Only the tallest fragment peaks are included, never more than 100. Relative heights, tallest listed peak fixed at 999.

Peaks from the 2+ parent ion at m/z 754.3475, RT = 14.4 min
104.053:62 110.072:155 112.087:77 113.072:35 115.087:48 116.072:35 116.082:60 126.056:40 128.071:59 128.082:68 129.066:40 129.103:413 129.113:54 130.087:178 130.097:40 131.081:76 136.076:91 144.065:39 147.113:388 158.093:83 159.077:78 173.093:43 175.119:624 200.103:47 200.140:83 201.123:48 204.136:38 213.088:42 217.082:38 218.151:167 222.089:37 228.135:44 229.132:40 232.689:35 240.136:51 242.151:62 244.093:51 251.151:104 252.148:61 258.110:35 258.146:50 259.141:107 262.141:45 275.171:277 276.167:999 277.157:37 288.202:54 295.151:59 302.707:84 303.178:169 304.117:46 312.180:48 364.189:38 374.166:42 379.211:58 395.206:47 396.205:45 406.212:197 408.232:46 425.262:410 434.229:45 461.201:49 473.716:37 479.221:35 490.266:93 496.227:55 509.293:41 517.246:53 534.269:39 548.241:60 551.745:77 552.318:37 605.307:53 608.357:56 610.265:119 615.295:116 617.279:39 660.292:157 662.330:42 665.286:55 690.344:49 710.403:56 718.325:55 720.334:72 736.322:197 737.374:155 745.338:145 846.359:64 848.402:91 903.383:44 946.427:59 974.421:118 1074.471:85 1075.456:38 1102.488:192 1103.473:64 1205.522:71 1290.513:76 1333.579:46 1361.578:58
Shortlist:
1. ASTREDGEGAQMGAK (99%)
Modified residues: none; Backbone bonds with an ion: 9 of 14; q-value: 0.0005; Protein match: proline--tRNA ligase (pars-1, Q22620); Position in protein: 531-545; Measured neutral mass: 1506.680 Da; Residues the ladder does not order: A1-S2, T3-D6, G7-E8
Peak labels: imm(M) = 104.053, imm(R-NH3) = 112.087, y1-H2O = 129.103, imm(R) = 129.113, y1-NH3 = 130.087, a2 = 131.081, y1 = 147.113, b2 = 159.077, y2-H2O = 200.140, y2-NH3 = 201.123, y2 = 218.151, int. GEG = 244.093, int. EGA = 258.110, y3-NH3 = 258.146, y3 = 275.171, y4 = 406.212, y5-NH3 = 517.246, y5 = 534.269, b11(2+) = 551.745, y6 = 605.307, b6 = 660.292, y7 = 662.330, p-H2O(2+) = 745.338, b8 = 846.359, y9 = 848.402, b9 = 903.383, a10 = 946.427, b10 = 974.421, b11 = 1102.488, a14 = 1333.579, b14 = 1361.578

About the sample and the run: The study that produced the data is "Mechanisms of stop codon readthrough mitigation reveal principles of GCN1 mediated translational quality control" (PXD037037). The study's record names Caenorhabditis elegans and Homo sapiens. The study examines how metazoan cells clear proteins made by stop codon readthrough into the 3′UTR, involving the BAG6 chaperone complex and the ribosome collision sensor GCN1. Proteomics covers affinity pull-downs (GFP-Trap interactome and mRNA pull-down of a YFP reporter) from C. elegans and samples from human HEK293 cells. Proteins were subjected to digestion with trypsin. The instrument was Q Exactive HF, and the fragmentation method was HCD.